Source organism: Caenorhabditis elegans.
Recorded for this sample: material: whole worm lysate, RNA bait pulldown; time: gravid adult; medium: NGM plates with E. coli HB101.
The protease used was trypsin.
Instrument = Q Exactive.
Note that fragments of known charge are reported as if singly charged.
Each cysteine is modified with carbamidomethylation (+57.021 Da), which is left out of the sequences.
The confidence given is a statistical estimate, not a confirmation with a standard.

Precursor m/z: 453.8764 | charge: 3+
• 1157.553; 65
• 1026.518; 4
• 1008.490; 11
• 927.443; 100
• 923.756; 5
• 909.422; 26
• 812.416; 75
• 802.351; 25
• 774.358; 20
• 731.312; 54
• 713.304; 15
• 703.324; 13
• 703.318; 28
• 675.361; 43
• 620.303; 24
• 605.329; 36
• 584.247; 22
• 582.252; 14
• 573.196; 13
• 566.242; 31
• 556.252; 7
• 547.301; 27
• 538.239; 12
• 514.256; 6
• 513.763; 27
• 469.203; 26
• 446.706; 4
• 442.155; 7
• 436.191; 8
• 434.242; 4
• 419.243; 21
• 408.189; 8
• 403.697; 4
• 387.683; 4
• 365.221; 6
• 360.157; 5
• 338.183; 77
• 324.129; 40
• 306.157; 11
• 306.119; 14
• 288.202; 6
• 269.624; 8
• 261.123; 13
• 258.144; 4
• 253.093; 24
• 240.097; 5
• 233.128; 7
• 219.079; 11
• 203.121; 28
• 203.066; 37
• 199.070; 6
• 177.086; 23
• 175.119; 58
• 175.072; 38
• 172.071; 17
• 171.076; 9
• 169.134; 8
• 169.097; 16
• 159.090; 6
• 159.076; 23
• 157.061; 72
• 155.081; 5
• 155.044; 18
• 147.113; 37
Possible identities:
1. SDMVDHQQLMR, very strong
Theoretical neutral mass: 1358.6071 Da; Precursor error: +0.2 ppm; Matched intensity: 47%; Backbone bonds with an ion: 9 of 10; Neutral mass: 1358.607 Da
Annotation: 175.072 a2, 175.119 y1, 203.066 b2, 253.093 int(DH), 306.157 y2, 338.183 y5++, 419.243 y3, 513.763 y8++, 547.301 y4, 584.247 b10-H2O++, 675.361 y5, 812.416 y6, 909.422 y7-H2O, 927.443 y7, 1008.490 y8-H2O, 1026.518 y8, 1157.553 y9